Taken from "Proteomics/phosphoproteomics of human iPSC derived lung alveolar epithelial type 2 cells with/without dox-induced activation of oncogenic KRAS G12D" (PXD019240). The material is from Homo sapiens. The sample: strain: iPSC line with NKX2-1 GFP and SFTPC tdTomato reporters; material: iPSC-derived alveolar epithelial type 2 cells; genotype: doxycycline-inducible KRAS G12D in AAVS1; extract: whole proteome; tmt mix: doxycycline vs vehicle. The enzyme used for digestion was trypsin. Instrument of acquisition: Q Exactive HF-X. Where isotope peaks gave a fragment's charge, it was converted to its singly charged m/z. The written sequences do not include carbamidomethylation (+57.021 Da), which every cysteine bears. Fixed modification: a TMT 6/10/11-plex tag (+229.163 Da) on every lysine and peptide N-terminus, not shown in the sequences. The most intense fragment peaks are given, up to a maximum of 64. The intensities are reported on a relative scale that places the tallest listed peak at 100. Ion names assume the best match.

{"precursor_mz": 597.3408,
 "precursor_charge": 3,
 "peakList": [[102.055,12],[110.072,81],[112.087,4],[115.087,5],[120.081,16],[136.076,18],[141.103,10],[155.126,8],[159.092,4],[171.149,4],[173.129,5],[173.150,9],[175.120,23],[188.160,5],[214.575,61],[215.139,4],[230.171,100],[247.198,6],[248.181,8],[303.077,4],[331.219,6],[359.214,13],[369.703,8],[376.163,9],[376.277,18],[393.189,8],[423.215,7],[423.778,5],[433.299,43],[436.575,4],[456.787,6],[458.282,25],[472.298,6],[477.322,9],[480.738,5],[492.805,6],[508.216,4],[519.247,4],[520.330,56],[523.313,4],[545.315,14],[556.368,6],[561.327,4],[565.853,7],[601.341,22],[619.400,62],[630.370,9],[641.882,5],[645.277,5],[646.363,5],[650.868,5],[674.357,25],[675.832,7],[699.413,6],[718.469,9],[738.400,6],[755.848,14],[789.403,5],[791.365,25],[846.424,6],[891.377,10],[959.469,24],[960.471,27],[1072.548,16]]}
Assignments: 102.055 = imm E | 230.171 = tag ion | 331.219 = a1+ | 359.214 = b1+ | 376.277 = y1+ | 433.299 = y2+ | 458.282 = b2+ | 492.805 = y8-H2O++ | 520.330 = y3+ | 545.315 = b3+ | 619.400 = y4+ | 646.363 = a4+ | 674.357 = b4+ | 718.469 = y5+ | 959.469 = b7+ | 960.471 = b7+ 13C | 1072.548 = b8+
Peptide candidates: {"EVSENGNLVVSGK": "99%"}
Formula: C71[13C]8H134N18[15N]2O26; Precursor mass error: +1.0 ppm; Bonds covered: 10 of 12; Protein's organism: Homo sapiens; Order not fixed by the main ion series: N5-N7